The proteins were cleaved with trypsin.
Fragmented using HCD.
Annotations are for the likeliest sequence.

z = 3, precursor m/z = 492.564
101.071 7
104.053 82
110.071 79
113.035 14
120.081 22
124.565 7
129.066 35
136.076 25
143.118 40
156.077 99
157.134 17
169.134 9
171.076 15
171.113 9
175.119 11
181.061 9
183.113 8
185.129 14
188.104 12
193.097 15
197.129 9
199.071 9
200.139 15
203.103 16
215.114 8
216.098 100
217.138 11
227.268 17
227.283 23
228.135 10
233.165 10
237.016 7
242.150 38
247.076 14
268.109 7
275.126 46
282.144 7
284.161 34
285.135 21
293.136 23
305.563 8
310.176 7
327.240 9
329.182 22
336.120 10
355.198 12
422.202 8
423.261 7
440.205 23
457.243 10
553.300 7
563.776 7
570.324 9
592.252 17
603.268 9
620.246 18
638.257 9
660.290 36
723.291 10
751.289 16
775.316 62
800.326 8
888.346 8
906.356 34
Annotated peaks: 156.077 -> y1 +H; 293.136 -> y2 +H; 440.205 -> y3 +F; 603.268 -> y4 +Y; 660.290 -> y5 +G; 775.316 -> y6 +D; 906.356 -> y7 +M; 216.098 -> b2 +TN; 329.182 -> b3 +L; 457.243 -> b5 +AG; 570.324 -> b6 +L; 275.126 -> y2-H2O; 888.346 -> y7-H2O; 199.071 -> b2-NH3; 553.300 -> b6-NH3; 188.104 -> a2; 101.071 -> internal-AG-CO; 129.066 -> internal-AG; 143.118 -> internal-GL-CO; 157.134 -> internal-LA-CO; 171.113 -> internal-GL; 185.129 -> internal-LA; 200.139 -> internal-NL-CO; 228.135 -> internal-NL; 242.150 -> internal-LAG; 247.076 -> internal-MD; 285.135 -> internal-FH; 336.120 -> internal-DGY; 104.053 -> Imm-M; 110.071 -> Imm-H; 120.081 -> Imm-F; 136.076 -> Imm-Y
First choice: TNLAGLMDGYFHH (99%)
PTMs: none | Formula: C66H94N18O19S | Monoisotopic mass: 1474.6663 Da | Matched intensity: 72% | Bonds covered: 10 of 12 | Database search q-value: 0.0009 | Measured neutral mass: 1474.670 Da | Stretches of unproven order: T1-N2, A4-G5